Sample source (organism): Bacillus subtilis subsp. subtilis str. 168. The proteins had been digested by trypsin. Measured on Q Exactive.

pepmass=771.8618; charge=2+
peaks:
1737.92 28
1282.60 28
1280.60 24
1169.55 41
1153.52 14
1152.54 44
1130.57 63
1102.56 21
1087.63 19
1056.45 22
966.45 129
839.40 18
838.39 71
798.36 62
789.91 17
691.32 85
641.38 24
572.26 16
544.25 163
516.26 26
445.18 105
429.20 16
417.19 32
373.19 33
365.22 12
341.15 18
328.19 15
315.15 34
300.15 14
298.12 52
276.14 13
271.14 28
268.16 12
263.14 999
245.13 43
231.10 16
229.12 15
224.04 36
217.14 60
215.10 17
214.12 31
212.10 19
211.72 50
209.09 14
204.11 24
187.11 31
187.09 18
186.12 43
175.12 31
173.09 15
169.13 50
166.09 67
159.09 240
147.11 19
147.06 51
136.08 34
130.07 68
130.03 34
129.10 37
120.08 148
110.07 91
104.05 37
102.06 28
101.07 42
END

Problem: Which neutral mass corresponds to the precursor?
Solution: The expression (m/z − 1.00728) × 2 evaluates to 1541.709 Da.

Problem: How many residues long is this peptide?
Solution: It has 12 residues.

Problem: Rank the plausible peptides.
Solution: GSYHVFFQWQPF (high)

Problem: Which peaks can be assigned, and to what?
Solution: 101.07 imm. Q; 110.07 imm. H; 120.08 imm. F; 136.08 imm. Y; 159.09 imm. W; 166.09 y(1); 263.14 y(2); 276.14 internal-FQ; 315.15 internal-QW; 373.19 y(3)-H2O; 417.19 a(4); 445.18 b(4); 516.26 a(5); 544.25 b(5); 691.32 b(6); 838.39 b(7); 966.45 b(8)

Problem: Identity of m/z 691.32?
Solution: What appears at m/z 691.32 is b(6), namely the first 6 residues (GSYHVF), charge 1+.

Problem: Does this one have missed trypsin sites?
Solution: No missed sites.

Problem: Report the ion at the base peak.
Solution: m/z: 263.14 | Ion: y(2) | Description: the last 2 residues (PF), charge 1+

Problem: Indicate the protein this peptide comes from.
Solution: Sucrose-6-phosphate hydrolase (sacA, P07819), residues 52 to 63.